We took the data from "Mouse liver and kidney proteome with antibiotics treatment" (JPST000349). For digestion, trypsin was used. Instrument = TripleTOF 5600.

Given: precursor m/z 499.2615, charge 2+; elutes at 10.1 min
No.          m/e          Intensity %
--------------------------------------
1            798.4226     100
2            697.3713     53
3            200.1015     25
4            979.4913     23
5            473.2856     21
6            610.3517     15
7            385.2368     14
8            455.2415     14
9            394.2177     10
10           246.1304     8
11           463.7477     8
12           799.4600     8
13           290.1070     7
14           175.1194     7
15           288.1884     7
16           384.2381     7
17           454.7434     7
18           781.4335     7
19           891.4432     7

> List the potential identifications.
AQTSHANLR [high, 99%]

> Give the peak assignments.
175.1194 [y1], 473.2856 [y4], 610.3517 [y5], 697.3713 [y6], 798.4226 [y7], 463.7477 [y8(2+)], 200.1015 [b2], 384.2381 [y3-H2O], 454.7434 [y8-H2O(2+)]